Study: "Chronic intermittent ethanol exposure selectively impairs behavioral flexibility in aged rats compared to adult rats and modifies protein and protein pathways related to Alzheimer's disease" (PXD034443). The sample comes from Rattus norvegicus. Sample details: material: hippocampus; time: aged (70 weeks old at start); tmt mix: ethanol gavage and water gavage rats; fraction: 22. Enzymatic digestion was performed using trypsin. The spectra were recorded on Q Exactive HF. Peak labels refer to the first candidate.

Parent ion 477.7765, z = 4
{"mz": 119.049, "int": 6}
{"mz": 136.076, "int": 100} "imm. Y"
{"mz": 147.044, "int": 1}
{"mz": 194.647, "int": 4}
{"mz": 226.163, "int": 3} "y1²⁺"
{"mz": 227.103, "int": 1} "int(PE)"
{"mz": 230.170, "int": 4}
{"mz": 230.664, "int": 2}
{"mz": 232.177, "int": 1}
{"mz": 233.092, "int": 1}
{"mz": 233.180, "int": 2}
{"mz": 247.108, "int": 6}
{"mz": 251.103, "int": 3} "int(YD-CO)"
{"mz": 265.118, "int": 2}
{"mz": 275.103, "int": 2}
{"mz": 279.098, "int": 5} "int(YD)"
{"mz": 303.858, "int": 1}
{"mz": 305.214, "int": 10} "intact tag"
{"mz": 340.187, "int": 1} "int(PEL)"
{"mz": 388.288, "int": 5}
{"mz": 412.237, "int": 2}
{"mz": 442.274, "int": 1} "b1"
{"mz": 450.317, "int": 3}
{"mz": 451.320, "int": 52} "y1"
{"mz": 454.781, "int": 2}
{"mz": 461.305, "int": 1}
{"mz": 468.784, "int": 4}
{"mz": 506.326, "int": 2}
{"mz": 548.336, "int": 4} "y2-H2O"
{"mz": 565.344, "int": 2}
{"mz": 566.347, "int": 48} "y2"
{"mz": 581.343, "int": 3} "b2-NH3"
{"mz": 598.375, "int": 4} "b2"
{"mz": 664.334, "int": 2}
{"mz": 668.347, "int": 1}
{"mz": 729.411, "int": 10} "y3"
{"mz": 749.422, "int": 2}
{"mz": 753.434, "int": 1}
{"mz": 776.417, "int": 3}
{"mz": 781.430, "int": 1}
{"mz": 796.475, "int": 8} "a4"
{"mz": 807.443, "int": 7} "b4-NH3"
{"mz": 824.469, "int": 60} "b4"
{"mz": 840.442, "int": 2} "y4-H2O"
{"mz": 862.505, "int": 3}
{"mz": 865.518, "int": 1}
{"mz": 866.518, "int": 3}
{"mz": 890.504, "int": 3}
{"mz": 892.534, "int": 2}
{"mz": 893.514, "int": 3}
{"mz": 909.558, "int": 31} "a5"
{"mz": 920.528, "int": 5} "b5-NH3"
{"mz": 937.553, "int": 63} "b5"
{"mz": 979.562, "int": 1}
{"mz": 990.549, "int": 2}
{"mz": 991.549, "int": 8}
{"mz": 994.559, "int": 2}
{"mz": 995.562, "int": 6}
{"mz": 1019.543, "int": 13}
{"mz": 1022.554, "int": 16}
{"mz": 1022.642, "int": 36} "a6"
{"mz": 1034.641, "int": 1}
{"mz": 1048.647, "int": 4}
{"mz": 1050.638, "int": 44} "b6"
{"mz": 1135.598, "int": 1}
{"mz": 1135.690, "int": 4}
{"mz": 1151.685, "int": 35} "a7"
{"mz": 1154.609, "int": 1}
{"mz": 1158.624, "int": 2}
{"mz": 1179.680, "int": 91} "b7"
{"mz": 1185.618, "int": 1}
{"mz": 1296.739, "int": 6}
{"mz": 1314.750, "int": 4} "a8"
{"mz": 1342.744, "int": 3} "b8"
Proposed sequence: (+304.21)-HRPELIEYDK(+304.21), 0.99
PTMs: a TMTpro tag on the N-terminus and a TMTpro tag on K10
Chemical formula: C74[13C]14H140N18[15N]4O24
Calculated mass: 1907.0762 Da
Error: +0.4 ppm
Matched intensity: 81%
Cleavages seen: 8 of 9
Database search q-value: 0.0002
Measured neutral mass: 1907.077 Da
Order taken from the database: P3-E4